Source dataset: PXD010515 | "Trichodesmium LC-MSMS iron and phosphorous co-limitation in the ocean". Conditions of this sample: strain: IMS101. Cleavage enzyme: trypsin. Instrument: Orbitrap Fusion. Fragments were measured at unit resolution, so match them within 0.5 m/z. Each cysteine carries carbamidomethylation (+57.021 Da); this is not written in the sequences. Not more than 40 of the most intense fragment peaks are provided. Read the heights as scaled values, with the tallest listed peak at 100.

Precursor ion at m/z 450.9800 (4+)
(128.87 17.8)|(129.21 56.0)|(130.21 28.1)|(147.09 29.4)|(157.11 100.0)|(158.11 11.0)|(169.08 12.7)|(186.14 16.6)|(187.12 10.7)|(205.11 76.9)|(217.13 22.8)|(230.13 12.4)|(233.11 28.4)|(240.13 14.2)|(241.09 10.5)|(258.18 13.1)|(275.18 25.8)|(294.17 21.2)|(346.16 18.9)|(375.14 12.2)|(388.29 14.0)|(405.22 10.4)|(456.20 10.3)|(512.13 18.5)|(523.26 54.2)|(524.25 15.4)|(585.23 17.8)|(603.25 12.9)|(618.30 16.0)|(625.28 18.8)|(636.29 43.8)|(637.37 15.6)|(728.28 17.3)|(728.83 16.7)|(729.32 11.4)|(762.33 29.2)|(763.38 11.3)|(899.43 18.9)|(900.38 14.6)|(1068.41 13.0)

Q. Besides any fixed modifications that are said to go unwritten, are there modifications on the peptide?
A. The answer is no.

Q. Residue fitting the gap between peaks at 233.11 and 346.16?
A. Delta = 113.05; match: leucine or isoleucine (L/I) (residue mass 113.08).

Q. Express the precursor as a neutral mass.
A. M = (m/z − 1.00728) × 4 = 1799.891 Da.

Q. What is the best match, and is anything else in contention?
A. TMIGQEELHNMEIKK (confidence 0.99)

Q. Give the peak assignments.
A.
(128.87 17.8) [none]|(129.21 56.0) [none]|(130.21 28.1) [none]|(147.09 29.4) [y1]|(157.11 100.0) [none]|(158.11 11.0) [none]|(169.08 12.7) [none]|(186.14 16.6) [none]|(187.12 10.7) [none]|(205.11 76.9) [a2]|(217.13 22.8) [none]|(230.13 12.4) [none]|(233.11 28.4) [b2]|(240.13 14.2) [none]|(241.09 10.5) [none]|(258.18 13.1) [y2-NH3]|(275.18 25.8) [y2]|(294.17 21.2) [none]|(346.16 18.9) [b3]|(375.14 12.2) [none]|(388.29 14.0) [y3]|(405.22 10.4) [none]|(456.20 10.3) [none]|(512.13 18.5) [none]|(523.26 54.2) [y13+++]|(524.25 15.4) [none]|(585.23 17.8) [none]|(603.25 12.9) [none]|(618.30 16.0) [none]|(625.28 18.8) [none]|(636.29 43.8) [y10++]|(637.37 15.6) [none]|(728.28 17.3) [y12++]|(728.83 16.7) [none]|(729.32 11.4) [none]|(762.33 29.2) [y6]|(763.38 11.3) [y6 iso1]|(899.43 18.9) [y7]|(900.38 14.6) [none]|(1068.41 13.0) [none]

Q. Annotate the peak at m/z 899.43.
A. mz=899.43; ion=y7; description=the last 7 residues (HNMEIKK), charge 1+